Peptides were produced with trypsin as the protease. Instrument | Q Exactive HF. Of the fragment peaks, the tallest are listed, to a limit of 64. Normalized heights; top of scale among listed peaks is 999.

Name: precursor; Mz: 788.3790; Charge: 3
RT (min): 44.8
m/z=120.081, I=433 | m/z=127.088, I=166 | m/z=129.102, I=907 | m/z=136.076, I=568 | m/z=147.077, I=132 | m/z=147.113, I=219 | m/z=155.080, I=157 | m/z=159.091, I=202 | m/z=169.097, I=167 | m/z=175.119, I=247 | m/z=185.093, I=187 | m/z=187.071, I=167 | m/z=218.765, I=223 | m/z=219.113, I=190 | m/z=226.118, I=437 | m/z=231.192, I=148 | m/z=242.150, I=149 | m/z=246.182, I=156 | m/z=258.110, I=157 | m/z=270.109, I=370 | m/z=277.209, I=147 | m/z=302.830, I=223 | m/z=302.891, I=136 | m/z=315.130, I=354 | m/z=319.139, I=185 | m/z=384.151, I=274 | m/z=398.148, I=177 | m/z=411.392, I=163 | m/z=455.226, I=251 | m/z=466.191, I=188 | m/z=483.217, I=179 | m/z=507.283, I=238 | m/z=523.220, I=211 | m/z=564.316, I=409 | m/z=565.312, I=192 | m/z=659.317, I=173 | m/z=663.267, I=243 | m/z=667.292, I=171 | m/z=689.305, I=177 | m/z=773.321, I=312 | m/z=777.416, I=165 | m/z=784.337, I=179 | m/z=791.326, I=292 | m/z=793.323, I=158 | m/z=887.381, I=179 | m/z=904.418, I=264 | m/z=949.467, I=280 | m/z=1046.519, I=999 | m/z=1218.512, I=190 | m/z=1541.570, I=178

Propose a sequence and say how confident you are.
EMHHQQLQEGVPGDNVGFNVK (near certain, 99%)

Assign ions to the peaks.
1046.519 → y10
129.102 → y1-H2O
120.081 → immonium F
564.316 → y5
270.109 → internal-PGD
315.130 → internal-QEG
773.321 → b6-H2O
791.326 → b6
949.467 → y9
384.151 → internal-PGDN
904.418 → b7
663.267 → b5
507.283 → y4
147.113 → y1
1218.512 → b10
319.139 → internal-GFN
483.217 → internal-PGDNV
887.381 → b7-NH3
398.148 → b3
659.317 → b11^2
777.416 → y7
246.182 → y2

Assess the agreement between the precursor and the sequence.
The calculated m/z equals 788.3781; accordingly, the error equals +1.2 ppm.